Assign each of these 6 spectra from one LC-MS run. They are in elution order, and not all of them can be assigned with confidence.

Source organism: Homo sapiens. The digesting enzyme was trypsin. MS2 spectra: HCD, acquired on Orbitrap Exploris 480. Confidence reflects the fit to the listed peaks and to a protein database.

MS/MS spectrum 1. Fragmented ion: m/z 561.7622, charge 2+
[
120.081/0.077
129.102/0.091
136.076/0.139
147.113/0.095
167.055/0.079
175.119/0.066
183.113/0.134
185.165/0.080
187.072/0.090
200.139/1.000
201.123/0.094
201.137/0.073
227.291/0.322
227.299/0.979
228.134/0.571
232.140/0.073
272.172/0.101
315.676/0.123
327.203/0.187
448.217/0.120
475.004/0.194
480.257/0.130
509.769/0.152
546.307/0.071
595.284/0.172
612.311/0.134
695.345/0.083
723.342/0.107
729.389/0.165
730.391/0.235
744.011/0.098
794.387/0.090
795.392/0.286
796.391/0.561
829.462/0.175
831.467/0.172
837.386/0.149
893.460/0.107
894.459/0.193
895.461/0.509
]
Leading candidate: EGVNQDTFGR
Confidence: very likely, 90%
Molecular formula: C46H71N15O18
Explained intensity: 10%
Bond coverage: 7 of 9
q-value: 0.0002
Peptide ends: one end was not made by the enzyme
Marked peaks: y1 (175.119), y2 (232.140), y4 (480.257), y5 (595.284), y6 (723.342), y7 (837.386), b2 (187.072), Imm-F (120.081)

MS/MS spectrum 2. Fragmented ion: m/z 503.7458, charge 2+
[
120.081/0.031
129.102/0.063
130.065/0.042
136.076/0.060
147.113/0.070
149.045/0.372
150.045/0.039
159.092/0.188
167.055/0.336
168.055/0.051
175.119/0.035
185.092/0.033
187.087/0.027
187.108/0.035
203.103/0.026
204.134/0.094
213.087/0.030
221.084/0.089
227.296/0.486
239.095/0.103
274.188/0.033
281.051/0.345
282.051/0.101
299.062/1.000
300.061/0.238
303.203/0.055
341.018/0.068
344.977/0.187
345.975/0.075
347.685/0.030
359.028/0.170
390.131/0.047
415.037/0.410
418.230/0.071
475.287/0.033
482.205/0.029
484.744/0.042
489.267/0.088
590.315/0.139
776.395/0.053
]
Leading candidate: ETWTAN[Deamidated]VGK
Confidence: near certain, 99%
Molecular formula: C44H67N11O16
Explained intensity: 17%
Bond coverage: 7 of 8
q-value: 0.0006
Marked peaks: y1 (147.113), y2 (204.134), y3 (303.203), y4 (418.230), y5 (489.267), y6 (590.315), y7 (776.395), y1-H2O (129.102), y2-NH3 (187.108), b2-H2O (213.087), a2 (203.103), Imm-W (159.092)

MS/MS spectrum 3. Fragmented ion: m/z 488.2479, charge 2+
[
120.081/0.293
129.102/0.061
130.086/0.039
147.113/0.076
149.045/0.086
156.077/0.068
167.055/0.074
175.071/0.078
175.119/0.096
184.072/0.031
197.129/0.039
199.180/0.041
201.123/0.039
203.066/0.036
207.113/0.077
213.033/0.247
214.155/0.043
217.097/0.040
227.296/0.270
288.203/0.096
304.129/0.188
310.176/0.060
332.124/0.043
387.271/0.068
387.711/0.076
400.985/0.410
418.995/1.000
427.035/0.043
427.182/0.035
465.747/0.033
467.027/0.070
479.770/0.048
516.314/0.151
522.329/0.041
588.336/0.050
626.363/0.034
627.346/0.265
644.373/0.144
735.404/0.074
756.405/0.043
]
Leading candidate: DS[Dehydrated]FQEVLR
Confidence: toss-up, 40%
Lower-ranked matches: D[Dehydrated]SFQEVLR (long shot, 25%); none of these (long shot, 35%)
Marked peaks (best match): y1 (175.119), y2 (288.203), y3 (387.271), y4 (516.314), y5 (644.373), b3 (332.124), y5-H2O (626.363), y5-NH3 (627.346), y6-NH3^2 (387.711), a3 (304.129), Imm-F (120.081)

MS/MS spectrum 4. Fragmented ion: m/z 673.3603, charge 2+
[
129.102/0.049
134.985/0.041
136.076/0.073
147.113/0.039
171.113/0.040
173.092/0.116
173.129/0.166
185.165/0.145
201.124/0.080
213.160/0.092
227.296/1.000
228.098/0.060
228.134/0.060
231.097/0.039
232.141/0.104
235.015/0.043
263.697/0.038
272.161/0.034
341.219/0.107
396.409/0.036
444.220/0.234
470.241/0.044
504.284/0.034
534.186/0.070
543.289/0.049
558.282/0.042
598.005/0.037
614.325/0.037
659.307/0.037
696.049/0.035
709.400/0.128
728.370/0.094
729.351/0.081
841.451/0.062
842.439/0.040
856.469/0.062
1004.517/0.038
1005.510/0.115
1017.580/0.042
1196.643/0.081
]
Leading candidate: LVQYLN[Deamidated]AVPDGR
Confidence: very likely, 95%
Molecular formula: C60H96N16O19
Explained intensity: 31%
Bond coverage: 8 of 11
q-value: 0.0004
Marked peaks: y2 (232.141), y4 (444.220), y5 (543.289), y6 (614.325), y7 (729.351), y8 (842.439), y9 (1005.510), b2 (213.160), b3 (341.219), b4 (504.284), y10-H2O^2 (558.282), a2 (185.165), Imm-Y (136.076)

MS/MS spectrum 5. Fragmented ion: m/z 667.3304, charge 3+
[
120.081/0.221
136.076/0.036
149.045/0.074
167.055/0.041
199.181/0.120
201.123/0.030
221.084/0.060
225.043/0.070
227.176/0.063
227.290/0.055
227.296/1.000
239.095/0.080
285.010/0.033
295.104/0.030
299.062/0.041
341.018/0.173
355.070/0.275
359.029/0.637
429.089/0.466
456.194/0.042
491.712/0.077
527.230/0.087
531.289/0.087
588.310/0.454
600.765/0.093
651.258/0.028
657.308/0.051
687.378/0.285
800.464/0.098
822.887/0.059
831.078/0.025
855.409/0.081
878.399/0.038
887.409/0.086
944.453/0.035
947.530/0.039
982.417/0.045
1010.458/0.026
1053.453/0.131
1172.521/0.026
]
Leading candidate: LLEM[Oxidation]EEQAAFLVGSATPR and a sodium ion in place of a proton (+21.982 Da), position not fixed by the fragments
Confidence: toss-up, 40%
Lower-ranked matches: none of these (toss-up, 60%)
Marked peaks: y5 (531.289), y6 (588.310), y7 (687.378), y8 (800.464), y9 (947.530), y15^2 (822.887), y16^2 (887.409), b2 (227.176), b8 (982.417), b9 (1053.453), y16-CH4SO^2 (855.409), y16-H2O^2 (878.399), a2 (199.181), Imm-F (120.081)

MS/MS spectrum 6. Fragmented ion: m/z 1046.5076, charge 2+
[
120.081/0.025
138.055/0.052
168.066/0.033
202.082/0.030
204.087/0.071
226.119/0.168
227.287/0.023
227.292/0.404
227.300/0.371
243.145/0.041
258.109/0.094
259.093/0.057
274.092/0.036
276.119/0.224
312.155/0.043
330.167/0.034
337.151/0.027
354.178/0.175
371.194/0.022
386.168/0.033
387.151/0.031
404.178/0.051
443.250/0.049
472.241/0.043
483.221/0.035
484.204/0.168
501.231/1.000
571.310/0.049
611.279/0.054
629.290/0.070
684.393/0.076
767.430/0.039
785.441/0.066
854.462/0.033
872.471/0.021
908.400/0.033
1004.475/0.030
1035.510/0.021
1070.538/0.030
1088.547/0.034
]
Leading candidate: VTELQLTSSELDFQPQQE
Confidence: near certain, 99%
Molecular formula: C90H142N22O35
Explained intensity: 71%
Bond coverage: 11 of 17
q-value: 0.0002
Peptide ends: one end was not made by the enzyme
Marked peaks: y2 (276.119), y3 (404.178), y4 (501.231), y5 (629.290), y8 (1004.475), b3 (330.167), b4 (443.250), b5 (571.310), b6 (684.393), b7 (785.441), b8 (872.471), b10 (1088.547), y2-H2O (258.109), y2-NH3 (259.093), y3-H2O (386.168), y3-NH3 (387.151), y4-H2O (483.221), y4-NH3 (484.204), y5-H2O (611.279), b3-H2O (312.155), b7-H2O (767.430), b8-H2O (854.462), b10-H2O (1070.538), internal-QP (226.119), internal-QPQ (354.178), internal-ELQ (371.194), internal-TELQ (472.241), Imm-F (120.081)